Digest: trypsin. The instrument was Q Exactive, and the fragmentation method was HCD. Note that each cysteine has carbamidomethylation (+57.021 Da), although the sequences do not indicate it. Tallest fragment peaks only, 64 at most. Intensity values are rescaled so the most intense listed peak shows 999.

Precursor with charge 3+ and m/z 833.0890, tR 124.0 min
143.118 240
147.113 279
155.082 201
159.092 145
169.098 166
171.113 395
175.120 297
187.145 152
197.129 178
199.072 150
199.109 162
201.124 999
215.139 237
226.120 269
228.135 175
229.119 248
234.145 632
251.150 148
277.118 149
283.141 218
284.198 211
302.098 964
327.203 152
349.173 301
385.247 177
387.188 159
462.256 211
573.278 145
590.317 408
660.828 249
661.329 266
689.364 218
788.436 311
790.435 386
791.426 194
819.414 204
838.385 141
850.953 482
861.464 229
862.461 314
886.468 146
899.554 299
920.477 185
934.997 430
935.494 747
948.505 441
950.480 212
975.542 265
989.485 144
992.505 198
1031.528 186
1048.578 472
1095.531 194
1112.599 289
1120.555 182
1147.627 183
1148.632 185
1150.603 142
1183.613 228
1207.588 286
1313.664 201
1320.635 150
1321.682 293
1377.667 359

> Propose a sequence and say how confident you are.
1. GLLTFETSSALGPQM(+15.99)SATVQLDSK (confidence 0.99)

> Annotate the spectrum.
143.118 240 a_2
147.113 279 y_1
155.082 201 n/a
159.092 145 n/a
169.098 166 n/a
171.113 395 b_2
175.120 297 n/a
187.145 152 n/a
197.129 178 n/a
199.072 150 n/a
199.109 162 n/a
201.124 999 n/a
215.139 237 n/a
226.120 269 n/a
228.135 175 n/a
229.119 248 n/a
234.145 632 y_2
251.150 148 n/a
277.118 149 n/a
283.141 218 internal GPQ
284.198 211 b_3
302.098 964 n/a
327.203 152 n/a
349.173 301 y_3
385.247 177 b_4
387.188 159 n/a
462.256 211 y_4
573.278 145 n/a
590.317 408 y_5
660.828 249 y_12 2+
661.329 266 y_12 2+ isotope
689.364 218 n/a
788.436 311 n/a
790.435 386 y_7
791.426 194 n/a
819.414 204 n/a
838.385 141 n/a
850.953 482 n/a
861.464 229 y_8
862.461 314 n/a
886.468 146 n/a
899.554 299 n/a
920.477 185 n/a
934.997 430 n/a
935.494 747 n/a
948.505 441 y_9
950.480 212 n/a
975.542 265 n/a
989.485 144 b_10-H2O
992.505 198 n/a
1031.528 186 n/a
1048.578 472 n/a
1095.531 194 y_10
1112.599 289 n/a
1120.555 182 n/a
1147.627 183 n/a
1148.632 185 n/a
1150.603 142 n/a
1183.613 228 n/a
1207.588 286 n/a
1313.664 201 y_13-CH4SO
1320.635 150 y_12
1321.682 293 n/a
1377.667 359 y_13